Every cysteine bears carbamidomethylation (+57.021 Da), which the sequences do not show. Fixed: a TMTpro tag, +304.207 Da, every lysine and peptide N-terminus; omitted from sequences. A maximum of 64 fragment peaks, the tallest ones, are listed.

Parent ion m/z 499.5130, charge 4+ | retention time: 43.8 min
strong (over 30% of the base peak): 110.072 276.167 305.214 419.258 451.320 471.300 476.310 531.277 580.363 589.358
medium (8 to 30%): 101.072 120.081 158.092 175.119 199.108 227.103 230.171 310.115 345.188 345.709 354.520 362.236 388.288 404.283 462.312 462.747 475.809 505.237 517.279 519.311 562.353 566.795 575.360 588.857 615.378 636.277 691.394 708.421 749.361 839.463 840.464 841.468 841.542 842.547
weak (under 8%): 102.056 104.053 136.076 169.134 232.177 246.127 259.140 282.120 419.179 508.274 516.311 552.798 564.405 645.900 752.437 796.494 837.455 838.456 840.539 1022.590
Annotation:
- imm(M), 104.053
- imm(H), 110.072
- y1-NH3, 158.092
- y1, 175.119
- y2-NH3, 259.140
- y2, 276.167
- intact tag, 305.214
- int. HN[+0.9840]G, 310.115
- b7+++, 354.520
- b1, 419.258
- b6++, 462.747
- y4, 505.237
- b2, 516.311
- b7++, 531.277
- b8++, 566.795
- b3, 615.378
- y5, 636.277
- y6, 749.361
- b4, 752.437
Best hit: NPVHN[+0.9840]GHALLMNDTR with an M+1 precursor (prob. 90%)
Molecular formula: C78[13C]7H137N25[15N]2O26S
Calculated mass: 1993.0124 Da
Order not shown by the fragments: N5-G6, N12-D13

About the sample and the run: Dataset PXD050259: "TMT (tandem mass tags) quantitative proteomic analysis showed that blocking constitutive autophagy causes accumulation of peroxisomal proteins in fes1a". The origin of the sample is Arabidopsis thaliana. Sample details: material: seedlings; medium: MS solid medium. The proteins underwent trypsin digestion. Mass spectrometer: Q Exactive HF. Fragmentation method: HCD.